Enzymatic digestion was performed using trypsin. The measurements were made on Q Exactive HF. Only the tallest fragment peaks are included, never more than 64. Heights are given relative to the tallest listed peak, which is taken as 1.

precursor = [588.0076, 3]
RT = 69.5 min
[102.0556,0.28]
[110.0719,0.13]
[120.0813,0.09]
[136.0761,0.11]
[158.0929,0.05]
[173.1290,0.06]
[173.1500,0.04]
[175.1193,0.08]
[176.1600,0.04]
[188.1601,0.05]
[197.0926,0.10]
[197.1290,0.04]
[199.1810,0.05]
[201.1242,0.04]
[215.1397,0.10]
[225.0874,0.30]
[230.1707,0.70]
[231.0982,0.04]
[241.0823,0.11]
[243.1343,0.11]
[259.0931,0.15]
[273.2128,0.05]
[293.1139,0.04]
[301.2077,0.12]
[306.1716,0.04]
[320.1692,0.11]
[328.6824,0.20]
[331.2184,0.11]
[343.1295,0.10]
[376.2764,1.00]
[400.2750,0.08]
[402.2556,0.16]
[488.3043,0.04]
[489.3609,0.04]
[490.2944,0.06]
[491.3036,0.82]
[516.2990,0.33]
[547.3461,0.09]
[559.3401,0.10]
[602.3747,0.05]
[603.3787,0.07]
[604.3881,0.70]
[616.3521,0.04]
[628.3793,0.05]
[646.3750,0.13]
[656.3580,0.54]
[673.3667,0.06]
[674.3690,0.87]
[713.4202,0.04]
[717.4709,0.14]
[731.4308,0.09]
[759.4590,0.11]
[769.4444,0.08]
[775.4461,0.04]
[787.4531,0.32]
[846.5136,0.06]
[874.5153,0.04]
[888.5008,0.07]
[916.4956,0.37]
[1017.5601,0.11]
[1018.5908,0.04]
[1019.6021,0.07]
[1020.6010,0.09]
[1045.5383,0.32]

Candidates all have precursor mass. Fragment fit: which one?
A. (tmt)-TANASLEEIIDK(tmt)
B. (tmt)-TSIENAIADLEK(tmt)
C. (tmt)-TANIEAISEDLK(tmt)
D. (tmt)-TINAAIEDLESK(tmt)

A, sequence (tmt)-TANASLEEIIDK(tmt).

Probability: 99%
Explained peaks: 102.06 -> immonium E, 173.13 -> int. SL-CO, 201.12 -> int. SL, 215.14 -> int. LE-CO, 230.17 -> intact tag, 231.10 -> int. EE-CO, 241.08 -> int. EE-H2O, 243.13 -> int. LE, 259.09 -> int. EE, 331.22 -> b1, 376.28 -> y1, 402.26 -> b2, 488.30 -> a3, 491.30 -> y2, 516.30 -> b3, 604.39 -> y3, 646.38 -> a5, 656.36 -> b5-H2O, 674.37 -> b5, 717.47 -> y4, 759.46 -> a6, 769.44 -> b6-H2O, 787.45 -> b6, 846.51 -> y5, 888.50 -> a7, 916.50 -> b7, 1045.54 -> b8